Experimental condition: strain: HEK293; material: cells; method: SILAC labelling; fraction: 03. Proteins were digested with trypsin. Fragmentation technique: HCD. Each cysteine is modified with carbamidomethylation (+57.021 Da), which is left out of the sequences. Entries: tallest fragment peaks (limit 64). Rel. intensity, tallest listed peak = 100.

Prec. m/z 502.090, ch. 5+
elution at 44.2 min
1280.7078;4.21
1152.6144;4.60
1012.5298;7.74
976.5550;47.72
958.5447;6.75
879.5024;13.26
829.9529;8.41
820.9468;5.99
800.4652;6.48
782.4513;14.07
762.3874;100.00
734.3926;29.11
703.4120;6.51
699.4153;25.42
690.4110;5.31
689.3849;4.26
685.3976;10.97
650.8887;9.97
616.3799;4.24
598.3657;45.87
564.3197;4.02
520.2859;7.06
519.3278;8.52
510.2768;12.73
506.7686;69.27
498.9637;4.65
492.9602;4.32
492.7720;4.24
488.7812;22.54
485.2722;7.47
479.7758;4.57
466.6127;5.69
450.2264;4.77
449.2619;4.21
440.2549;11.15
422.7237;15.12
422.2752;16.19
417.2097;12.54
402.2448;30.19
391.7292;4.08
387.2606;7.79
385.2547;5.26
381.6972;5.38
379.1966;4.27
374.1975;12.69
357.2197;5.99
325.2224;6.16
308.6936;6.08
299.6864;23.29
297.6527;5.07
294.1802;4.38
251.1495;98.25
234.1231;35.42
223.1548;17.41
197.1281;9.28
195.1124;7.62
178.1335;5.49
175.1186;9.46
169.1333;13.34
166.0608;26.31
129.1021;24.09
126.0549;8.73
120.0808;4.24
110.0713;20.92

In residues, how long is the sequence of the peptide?
The peptide has 24 residues.

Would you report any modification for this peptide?
Nope.

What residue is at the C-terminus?
Arginine, i.e. R.

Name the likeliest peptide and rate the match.
LHPGREGPPAPPPVKPPPSPVNIR (0.90)

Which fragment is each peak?
y1 = 175.1186, y3 = 402.2448, y5 = 598.3657, y5++ = 299.6864, y6 = 685.3976, y7 = 782.4513, y7++ = 391.7292, y8 = 879.5024, y8++ = 440.2549, y9 = 976.5550, y9++ = 488.7812, y12++ = 650.8887, y13++ = 699.4153, y13+++ = 466.6127, y14+++ = 498.9637, b2 = 251.1495, b7++ = 374.1975, b8++ = 422.7237, b10 = 1012.5298, b10++ = 506.7686, y9-H2O = 958.5447, y9-H2O++ = 479.7758, y13-H2O++ = 690.4110, a2 = 223.1548, internal-PV-CO = 169.1333, internal-PP = 195.1124, internal-PV = 197.1281, internal-PPV = 294.1802, internal-PVK = 325.2224, internal-PPPS = 379.1966, internal-PPVK = 422.2752, internal-PPPVK = 519.3278, internal-PPPVKP = 616.3799, Imm-H = 110.0713

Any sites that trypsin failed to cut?
Cleavage was missed after R5, for a total of 1.